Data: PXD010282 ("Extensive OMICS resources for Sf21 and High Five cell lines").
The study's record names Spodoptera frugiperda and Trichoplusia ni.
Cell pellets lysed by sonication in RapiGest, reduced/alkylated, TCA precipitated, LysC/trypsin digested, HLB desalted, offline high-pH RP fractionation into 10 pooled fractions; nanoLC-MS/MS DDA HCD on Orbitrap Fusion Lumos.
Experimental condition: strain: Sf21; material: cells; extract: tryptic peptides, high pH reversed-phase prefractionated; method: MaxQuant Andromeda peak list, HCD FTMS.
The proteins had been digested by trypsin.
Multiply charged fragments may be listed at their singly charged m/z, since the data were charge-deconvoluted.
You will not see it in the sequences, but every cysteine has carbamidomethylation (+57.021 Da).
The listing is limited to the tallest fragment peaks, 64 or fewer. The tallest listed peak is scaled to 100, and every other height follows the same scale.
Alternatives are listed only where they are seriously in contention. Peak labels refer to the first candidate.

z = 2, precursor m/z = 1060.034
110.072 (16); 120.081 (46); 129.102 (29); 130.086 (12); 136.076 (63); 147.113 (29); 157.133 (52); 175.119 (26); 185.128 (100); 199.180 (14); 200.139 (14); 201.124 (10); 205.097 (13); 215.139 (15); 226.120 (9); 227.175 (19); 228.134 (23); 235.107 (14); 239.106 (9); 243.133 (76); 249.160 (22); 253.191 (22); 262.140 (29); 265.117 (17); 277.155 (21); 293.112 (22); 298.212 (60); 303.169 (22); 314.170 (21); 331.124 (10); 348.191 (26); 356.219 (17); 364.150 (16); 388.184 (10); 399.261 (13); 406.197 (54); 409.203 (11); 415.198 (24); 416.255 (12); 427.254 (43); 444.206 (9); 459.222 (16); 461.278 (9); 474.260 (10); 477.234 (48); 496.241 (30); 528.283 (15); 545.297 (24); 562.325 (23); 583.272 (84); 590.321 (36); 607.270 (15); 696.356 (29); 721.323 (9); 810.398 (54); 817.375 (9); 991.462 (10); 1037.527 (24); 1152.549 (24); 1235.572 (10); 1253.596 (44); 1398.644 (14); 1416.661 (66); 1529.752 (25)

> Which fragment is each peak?
F immonium: 120.081
y1-H2O: 129.102
y1-NH3: 130.086
Y immonium: 136.076
y1: 147.113
a2: 157.133
b2: 185.128
int. LL-CO: 199.180
int. NI-CO: 200.139
int. IS: 201.124
int. LE-CO: 215.139
int. LL: 227.175
int. NI: 228.134
int. SF: 235.107
int. LE: 243.133
int. YI-CO: 249.160
y2: 262.140
int. YT: 265.117
int. YI: 277.155
int. EY: 293.112
b3: 298.212
int. TDN: 331.124
int. LLE: 356.219
int. LEY-H2O: 388.184
a4: 399.261
int. LEY: 406.197
y3: 409.203
b4: 427.254
int. TDNI: 444.206
y4: 496.241
a5: 562.325
y5: 583.272
b5: 590.321
y6: 696.356
y7: 810.398
y9: 1037.527
y10: 1152.549
y11: 1253.596
y12-H2O: 1398.644
y12: 1416.661
y13: 1529.752

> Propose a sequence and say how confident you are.
  ALLEYIYTDNINISSFDK [99%]

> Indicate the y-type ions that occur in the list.
y1, y2, y3, y4, y5, y6, y7, y9, y10, y11, y12 and y13.

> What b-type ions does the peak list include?
b2, b3, b4 and b5.

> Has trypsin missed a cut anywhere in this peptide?
None.